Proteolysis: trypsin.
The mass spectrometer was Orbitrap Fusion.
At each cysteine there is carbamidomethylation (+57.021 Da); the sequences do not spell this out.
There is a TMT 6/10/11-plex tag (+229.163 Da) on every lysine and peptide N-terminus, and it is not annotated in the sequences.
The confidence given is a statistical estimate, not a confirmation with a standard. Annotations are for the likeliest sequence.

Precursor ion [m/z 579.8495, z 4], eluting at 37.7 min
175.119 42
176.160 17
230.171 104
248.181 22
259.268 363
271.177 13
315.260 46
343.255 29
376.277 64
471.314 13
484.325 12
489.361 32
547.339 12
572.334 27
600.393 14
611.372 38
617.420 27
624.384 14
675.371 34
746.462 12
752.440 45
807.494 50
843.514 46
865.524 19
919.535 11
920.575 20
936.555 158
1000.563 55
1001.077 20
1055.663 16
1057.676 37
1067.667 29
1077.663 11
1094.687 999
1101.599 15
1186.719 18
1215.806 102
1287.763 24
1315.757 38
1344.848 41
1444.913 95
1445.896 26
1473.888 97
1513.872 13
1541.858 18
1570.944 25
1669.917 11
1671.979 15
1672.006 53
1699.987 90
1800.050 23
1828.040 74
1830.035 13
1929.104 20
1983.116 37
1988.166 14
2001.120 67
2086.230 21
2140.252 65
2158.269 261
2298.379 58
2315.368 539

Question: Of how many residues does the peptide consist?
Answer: Peptide length = 12 residues.

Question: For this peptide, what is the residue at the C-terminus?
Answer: Lysine [K].

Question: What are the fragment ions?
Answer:
  376.28 y1 +K
  489.36 y2 +I
  617.42 y3 +Q
  746.46 y4 +E
  843.51 y5 +P
  1101.60 y7 +EE
  1988.17 y11
  1215.81 b5
  1344.85 b6 +E
  1473.89 b7 +E
  1570.94 b8 +P
  1699.99 b9 +E
  1828.04 b10 +Q
  600.39 y3-NH3
  1445.90 a7
  1800.05 a10
  230.17 intact tag

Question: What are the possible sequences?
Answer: VGKKDEEPEQIK
How sure: 0.90

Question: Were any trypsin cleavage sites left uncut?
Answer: No cut occurred after K3 and K4, so the count is 2.